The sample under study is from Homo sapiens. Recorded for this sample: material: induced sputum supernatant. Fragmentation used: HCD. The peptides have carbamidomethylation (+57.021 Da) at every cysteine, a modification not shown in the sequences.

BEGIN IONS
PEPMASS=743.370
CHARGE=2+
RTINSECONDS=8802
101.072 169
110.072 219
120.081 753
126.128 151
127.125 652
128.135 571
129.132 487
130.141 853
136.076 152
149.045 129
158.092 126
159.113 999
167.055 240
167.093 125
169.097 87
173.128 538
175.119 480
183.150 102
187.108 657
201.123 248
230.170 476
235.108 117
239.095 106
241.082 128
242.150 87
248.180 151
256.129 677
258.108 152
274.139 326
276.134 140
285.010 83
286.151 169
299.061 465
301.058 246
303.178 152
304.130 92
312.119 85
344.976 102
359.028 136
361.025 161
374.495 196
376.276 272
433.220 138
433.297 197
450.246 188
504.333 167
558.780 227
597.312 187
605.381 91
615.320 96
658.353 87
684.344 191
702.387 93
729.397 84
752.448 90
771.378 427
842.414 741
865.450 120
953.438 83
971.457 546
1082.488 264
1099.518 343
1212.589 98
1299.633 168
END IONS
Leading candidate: SVSLQEASSFFQR
Estimated confidence: almost certain, 99%
Lower-ranked matches: n/a
Monoisotopic mass: 1484.7260 Da
Share of listed intensity explained: 54%
Protein: Proline-rich protein 4 (PRR4, Q16378)
Neutral mass: 1484.725 Da
Order not fixed by the main ion series: S1-V2
Labelled peaks:
- 101.072: Imm-Q
- 120.081: Imm-F
- 158.092: y1-NH3
- 159.113: a2
- 169.097: b2-H2O
- 173.128: SL-CO internal
- 175.119: y1
- 187.108: b2
- 201.123: SL internal
- 235.108: SF internal
- 242.150: LQ internal
- 256.129: b3-H2O
- 258.108: QE internal
- 274.139: b3
- 276.134: FQ internal
- 286.151: y2-NH3
- 303.178: y2
- 433.220: y3-NH3
- 450.246: y3
- 597.312: y4
- 684.344: y5
- 771.378: y6
- 842.414: y7
- 971.457: y8
- 1082.488: y9-NH3
- 1099.518: y9
- 1212.589: y10
- 1299.633: y11